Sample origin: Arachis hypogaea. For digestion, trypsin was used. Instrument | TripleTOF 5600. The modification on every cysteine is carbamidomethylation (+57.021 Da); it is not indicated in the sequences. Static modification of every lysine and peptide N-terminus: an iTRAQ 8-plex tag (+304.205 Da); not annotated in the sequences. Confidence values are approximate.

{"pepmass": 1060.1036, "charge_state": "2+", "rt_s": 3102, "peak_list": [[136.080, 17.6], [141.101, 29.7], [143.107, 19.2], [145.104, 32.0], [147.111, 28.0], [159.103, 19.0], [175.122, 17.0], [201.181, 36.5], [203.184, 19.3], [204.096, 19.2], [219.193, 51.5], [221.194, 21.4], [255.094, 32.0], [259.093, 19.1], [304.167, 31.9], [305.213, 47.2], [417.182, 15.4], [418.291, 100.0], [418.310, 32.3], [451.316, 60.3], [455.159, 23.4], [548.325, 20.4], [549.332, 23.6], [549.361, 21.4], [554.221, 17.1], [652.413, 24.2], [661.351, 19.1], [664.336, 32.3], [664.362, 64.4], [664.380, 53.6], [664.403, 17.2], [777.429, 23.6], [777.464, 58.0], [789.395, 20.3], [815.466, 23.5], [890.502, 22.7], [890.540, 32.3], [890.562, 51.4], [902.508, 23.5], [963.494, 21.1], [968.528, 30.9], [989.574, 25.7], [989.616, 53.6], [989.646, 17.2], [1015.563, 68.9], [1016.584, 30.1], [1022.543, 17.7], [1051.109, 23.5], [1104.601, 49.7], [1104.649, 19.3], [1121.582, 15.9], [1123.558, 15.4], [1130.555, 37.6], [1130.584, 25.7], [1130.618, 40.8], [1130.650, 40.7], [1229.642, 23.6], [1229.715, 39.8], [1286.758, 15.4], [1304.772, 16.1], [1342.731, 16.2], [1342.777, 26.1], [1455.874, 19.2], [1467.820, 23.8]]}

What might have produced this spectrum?
LMDLIVN[Deamidated]SLYSNK, probability 0.98

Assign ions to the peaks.
y1 at 451.316, y4 at 815.466, y6 at 1015.563, y7 at 1130.584, y9 at 1342.731, b1 at 418.291, b2 at 549.332, b3 at 664.362, b5 at 890.540, b6 at 989.616, b7 at 1104.649, b10 at 1467.820, y2-NH3 at 548.325, y11-NH3++ at 777.429, b9-H2O at 1286.758, precursor-H2O++ at 1051.109, tag ion at 305.213